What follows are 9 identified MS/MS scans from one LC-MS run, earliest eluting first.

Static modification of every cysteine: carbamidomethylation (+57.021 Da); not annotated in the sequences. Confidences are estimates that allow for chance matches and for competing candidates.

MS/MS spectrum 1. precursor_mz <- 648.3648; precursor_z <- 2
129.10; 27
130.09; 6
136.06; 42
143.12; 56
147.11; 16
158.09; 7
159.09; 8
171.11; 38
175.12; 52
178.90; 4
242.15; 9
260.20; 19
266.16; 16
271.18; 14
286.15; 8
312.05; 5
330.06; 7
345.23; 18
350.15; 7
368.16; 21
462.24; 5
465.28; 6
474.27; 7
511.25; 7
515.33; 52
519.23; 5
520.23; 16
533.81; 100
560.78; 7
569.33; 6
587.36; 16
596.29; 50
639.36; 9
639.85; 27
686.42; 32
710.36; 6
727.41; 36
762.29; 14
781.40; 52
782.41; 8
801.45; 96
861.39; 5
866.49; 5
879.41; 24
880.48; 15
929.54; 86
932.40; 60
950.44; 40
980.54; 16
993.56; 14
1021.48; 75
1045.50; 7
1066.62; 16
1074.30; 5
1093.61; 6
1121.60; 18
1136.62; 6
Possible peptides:
1. AAGVNRPDVLQR | strong
Theoretical neutral mass: 1294.7106 Da | Mass error: +3.4 ppm | Backbone bonds with an ion: 5 of 11 | Residues whose order the peaks leave open: A1-R6, P7-D8
Peaks accounted for: 175.12 is y(1) | 515.33 is y(4) | 727.41 is y(6) | 569.33 is b(6) | 781.40 is b(8) | 880.48 is b(9) | 993.56 is b(10) | 1121.60 is b(11) | 158.09 is y(1)-NH3 | 286.15 is y(2)-NH3 | 866.49 is y(7)-NH3 | 980.54 is y(8)-NH3 | 1136.62 is y(10)-NH3 | 1093.61 is a(11) | 639.36 is parent-H2O(2+) | 639.85 is parent-NH3(2+)
Probably co-isolated: TEHKDVLEGIR (2+, m/z 648.85): 345.23 is y(3) | 368.16 is b(3) | 587.36 is y(5) | 686.42 is y(6) | 801.45 is y(7) | 929.54 is y(8)

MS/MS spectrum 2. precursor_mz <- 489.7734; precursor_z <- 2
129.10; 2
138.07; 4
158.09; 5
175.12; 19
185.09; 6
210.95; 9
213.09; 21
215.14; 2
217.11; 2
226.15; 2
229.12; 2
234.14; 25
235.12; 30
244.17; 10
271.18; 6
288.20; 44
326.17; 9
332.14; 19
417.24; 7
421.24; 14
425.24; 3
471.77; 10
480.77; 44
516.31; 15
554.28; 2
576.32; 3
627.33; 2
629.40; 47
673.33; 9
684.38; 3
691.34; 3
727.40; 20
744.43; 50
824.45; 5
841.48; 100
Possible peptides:
1. HPDIVELR | very strong
Theoretical neutral mass: 977.5294 Da | Mass error: +2.9 ppm | Backbone bonds with an ion: 7 of 7 | Residues whose order the peaks leave open: none
Peaks accounted for: 175.12 is y(1) | 288.20 is y(2) | 417.24 is y(3) | 516.31 is y(4) | 629.40 is y(5) | 744.43 is y(6) | 841.48 is y(7) | 421.24 is y(7)(2+) | 235.12 is b(2) | 691.34 is b(6) | 158.09 is y(1)-NH3 | 271.18 is y(2)-NH3 | 727.40 is y(6)-NH3 | 824.45 is y(7)-NH3 | 217.11 is b(2)-H2O | 332.14 is b(3)-H2O | 673.33 is b(6)-H2O | 480.77 is parent-H2O(2+) | 185.09 is int. PD-CO | 213.09 is int. PD | 229.12 is int. DI | 326.17 is int. PDI | 425.24 is int. PDIV | 554.28 is int. PDIVE

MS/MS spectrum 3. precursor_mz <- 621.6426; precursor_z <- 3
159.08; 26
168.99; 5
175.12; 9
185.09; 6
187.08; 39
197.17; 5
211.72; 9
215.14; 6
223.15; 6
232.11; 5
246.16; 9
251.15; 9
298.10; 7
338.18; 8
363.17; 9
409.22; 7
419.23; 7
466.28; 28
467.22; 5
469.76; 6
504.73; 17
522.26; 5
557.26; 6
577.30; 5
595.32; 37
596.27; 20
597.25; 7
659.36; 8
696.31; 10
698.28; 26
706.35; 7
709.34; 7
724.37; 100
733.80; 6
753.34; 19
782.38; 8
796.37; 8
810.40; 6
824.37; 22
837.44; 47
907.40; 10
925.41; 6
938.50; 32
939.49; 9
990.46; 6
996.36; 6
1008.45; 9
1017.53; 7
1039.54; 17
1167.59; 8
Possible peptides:
1. GELHCVGATTLEEYRK | very strong
Theoretical neutral mass: 1861.8992 Da | Mass error: +3.6 ppm | Backbone bonds with an ion: 10 of 15 | Residues whose order the peaks leave open: G1-L3, H4-C5, Y14-K16
Peaks accounted for: 466.28 is y(3) | 595.32 is y(4) | 724.37 is y(5) | 837.44 is y(6) | 419.23 is y(6)(2+) | 938.50 is y(7) | 469.76 is y(7)(2+) | 1039.54 is y(8) | 1167.59 is y(10) | 782.38 is y(13)(2+) | 597.25 is b(5) | 696.31 is b(6) | 753.34 is b(7) | 824.37 is b(8) | 925.41 is b(9) | 577.30 is y(4)-H2O | 706.35 is y(5)-H2O | 907.40 is b(9)-H2O | 1008.45 is b(10)-H2O | 504.73 is b(10)-H2O(2+) | 159.08 is a(2) | 215.14 is int. TL | 223.15 is int. LH-CO | 251.15 is int. LH | 298.10 is int. HC

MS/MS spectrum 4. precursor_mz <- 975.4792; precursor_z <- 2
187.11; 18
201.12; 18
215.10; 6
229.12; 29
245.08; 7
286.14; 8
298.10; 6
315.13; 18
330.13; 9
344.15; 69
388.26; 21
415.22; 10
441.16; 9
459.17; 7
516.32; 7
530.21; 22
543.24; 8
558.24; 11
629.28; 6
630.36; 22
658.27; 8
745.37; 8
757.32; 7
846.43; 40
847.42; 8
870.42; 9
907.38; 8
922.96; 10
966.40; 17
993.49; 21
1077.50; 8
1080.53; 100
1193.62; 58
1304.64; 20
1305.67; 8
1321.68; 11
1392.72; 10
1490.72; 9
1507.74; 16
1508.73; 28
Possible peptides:
1. VEDVDAQISFTDNQLQK | very strong
Theoretical neutral mass: 1948.9378 Da | Mass error: +3.1 ppm | Backbone bonds with an ion: 13 of 16 | Residues whose order the peaks leave open: V1-E2, L15-K17
Peaks accounted for: 388.26 is y(3) | 516.32 is y(4) | 630.36 is y(5) | 745.37 is y(6) | 846.43 is y(7) | 993.49 is y(8) | 1080.53 is y(9) | 1193.62 is y(10) | 1321.68 is y(11) | 1392.72 is y(12) | 1507.74 is y(13) | 229.12 is b(2) | 344.15 is b(3) | 558.24 is b(5) | 629.28 is b(6) | 870.42 is b(8) | 1304.64 is y(11)-NH3 | 1490.72 is y(13)-NH3 | 201.12 is a(2) | 187.11 is int. DV-CO | 215.10 is int. DV | 245.08 is int. ED | 286.14 is int. VDA | 315.13 is int. DAQ | 330.13 is int. DVD | 459.17 is int. EDVD

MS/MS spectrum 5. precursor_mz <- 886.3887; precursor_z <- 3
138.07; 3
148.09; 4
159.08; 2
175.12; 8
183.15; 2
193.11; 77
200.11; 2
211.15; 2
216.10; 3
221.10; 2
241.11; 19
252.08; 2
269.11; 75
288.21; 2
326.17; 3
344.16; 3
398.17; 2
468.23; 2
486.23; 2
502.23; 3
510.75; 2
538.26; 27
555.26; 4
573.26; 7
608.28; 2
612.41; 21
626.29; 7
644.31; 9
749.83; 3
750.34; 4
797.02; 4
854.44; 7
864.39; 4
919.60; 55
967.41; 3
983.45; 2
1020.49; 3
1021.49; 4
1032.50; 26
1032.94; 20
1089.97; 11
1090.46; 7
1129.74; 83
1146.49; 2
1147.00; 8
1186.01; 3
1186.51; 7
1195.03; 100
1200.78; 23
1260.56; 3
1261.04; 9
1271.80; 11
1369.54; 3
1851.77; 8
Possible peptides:
1. HMPLDMSFAESFEDRNPDAYER | strong
Theoretical neutral mass: 2656.1322 Da | Mass error: +4.5 ppm | Backbone bonds with an ion: 10 of 21 | Residues whose order the peaks leave open: D5-E10, S11-D14, P17-D18, A19-E21
Peaks accounted for: 175.12 is y(1) | 538.26 is y(4) | 750.34 is y(6) | 864.39 is y(7) | 1020.49 is y(8) | 510.75 is y(8)(2+) | 749.83 is y(12)(2+) | 1089.97 is y(18)(2+) | 1146.49 is y(19)(2+) | 1195.03 is y(20)(2+) | 797.02 is y(20)(3+) | 1260.56 is y(21)(2+) | 269.11 is b(2) | 502.23 is y(8)-NH3(2+) | 1186.01 is y(20)-H2O(2+) | 1186.51 is y(20)-NH3(2+) | 241.11 is a(2) | 326.17 is int. PLD | 398.17 is int. NPDA | 1021.49 is y(8) 13C

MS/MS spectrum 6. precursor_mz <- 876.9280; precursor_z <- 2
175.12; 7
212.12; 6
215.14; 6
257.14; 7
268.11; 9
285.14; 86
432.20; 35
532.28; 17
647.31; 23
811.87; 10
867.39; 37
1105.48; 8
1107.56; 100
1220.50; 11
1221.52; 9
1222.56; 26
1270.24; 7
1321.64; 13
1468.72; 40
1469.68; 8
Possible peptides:
1. FHFVDPYMEAVIER | strong
Theoretical neutral mass: 1751.8341 Da | Mass error: +4.2 ppm | Backbone bonds with an ion: 5 of 13 | Residues whose order the peaks leave open: F1-H2, P6-E13
Peaks accounted for: 175.12 is y(1) | 1107.56 is y(9) | 1222.56 is y(10) | 1321.64 is y(11) | 1468.72 is y(12) | 285.14 is b(2) | 432.20 is b(3) | 257.14 is a(2)

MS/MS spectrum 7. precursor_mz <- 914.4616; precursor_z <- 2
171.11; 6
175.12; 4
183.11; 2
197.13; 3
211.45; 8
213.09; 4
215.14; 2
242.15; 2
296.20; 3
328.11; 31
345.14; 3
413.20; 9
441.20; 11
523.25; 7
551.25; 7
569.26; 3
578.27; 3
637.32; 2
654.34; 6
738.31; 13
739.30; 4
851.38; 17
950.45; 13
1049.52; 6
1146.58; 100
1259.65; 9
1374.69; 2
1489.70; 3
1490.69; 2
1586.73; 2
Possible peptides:
1. LGAPDDLPVVICGMAGSR | very strong
Theoretical neutral mass: 1826.9019 Da | Mass error: +3.7 ppm | Backbone bonds with an ion: 12 of 17 | Residues whose order the peaks leave open: L1-G2, G13-S17
Peaks accounted for: 175.12 is y(1) | 578.27 is y(6) | 738.31 is y(7) | 851.38 is y(8) | 950.45 is y(9) | 1049.52 is y(10) | 1146.58 is y(11) | 1259.65 is y(12) | 1374.69 is y(13) | 1489.70 is y(14) | 171.11 is b(2) | 242.15 is b(3) | 569.26 is b(6) | 551.25 is b(6)-H2O | 197.13 is int. PV | 213.09 is int. PD | 296.20 is int. PVV | 328.11 is int. PDD | 441.20 is int. PDDL | 637.32 is int. PDDLPV

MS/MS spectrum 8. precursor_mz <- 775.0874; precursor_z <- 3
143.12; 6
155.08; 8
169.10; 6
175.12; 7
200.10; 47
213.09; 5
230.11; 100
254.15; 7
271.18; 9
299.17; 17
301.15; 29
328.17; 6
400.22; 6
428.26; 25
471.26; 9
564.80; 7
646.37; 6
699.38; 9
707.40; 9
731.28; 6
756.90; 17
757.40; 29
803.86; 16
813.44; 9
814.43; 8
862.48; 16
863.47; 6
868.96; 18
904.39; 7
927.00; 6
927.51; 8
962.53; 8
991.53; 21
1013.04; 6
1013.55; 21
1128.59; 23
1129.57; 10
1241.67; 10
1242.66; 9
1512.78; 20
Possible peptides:
1. GAAVTAVQIDGVLHEFSSIPGVR | very strong
Theoretical neutral mass: 2322.2332 Da | Mass error: +3.1 ppm | Backbone bonds with an ion: 14 of 22 | Residues whose order the peaks leave open: G1-A3, V7-Q8, G11-V12, F16-S18, P20-V22
Peaks accounted for: 175.12 is y(1) | 428.26 is y(4) | 271.18 is y(5)(2+) | 862.48 is y(8) | 991.53 is y(9) | 1128.59 is y(10) | 564.80 is y(10)(2+) | 1241.67 is y(11) | 699.38 is y(13)(2+) | 1512.78 is y(14) | 756.90 is y(14)(2+) | 813.44 is y(15)(2+) | 927.00 is y(17)(2+) | 962.53 is y(18)(2+) | 1013.04 is y(19)(2+) | 200.10 is b(3) | 299.17 is b(4) | 400.22 is b(5) | 471.26 is b(6) | 868.96 is y(16)-NH3(2+) | 155.08 is int. PG | 254.15 is int. PGV | 757.40 is y(14)(2+) 13C | 927.51 is y(17)(2+) 13C

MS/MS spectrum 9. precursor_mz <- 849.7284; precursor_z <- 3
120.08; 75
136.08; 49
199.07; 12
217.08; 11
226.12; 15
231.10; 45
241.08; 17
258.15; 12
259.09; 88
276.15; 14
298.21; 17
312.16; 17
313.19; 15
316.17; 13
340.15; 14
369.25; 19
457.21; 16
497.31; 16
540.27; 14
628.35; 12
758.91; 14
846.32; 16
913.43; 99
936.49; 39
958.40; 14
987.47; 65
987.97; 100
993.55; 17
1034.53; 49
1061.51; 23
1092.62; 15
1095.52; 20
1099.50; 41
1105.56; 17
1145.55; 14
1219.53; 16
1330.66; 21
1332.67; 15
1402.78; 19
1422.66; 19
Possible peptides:
1. EEVSEPGLHFHWWPFETYEK | strong
Theoretical neutral mass: 2546.1543 Da | Mass error: +3.6 ppm | Backbone bonds with an ion: 8 of 19 | Residues whose order the peaks leave open: S4-E5, P6-F10, H11-W12, P14-E16, T17-Y18, E19-K20
Peaks accounted for: 276.15 is y(2) | 540.27 is y(4) | 913.43 is y(7) | 1099.50 is y(8) | 1422.66 is y(10) | 987.47 is y(15)(2+) | 1095.52 is y(17)(2+) | 259.09 is b(2) | 258.15 is y(2)-H2O | 241.08 is b(2)-H2O | 340.15 is b(3)-H2O | 231.10 is a(2) | 199.07 is int. SE-H2O | 217.08 is int. SE | 120.08 is imm F | 136.08 is imm Y | 987.97 is y(15)(2+) 13C

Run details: Source organism: Brucella abortus. Sample conditions: strain: 104-M; material: cells. Digestion: trypsin. Instrument for these spectra: Q Exactive.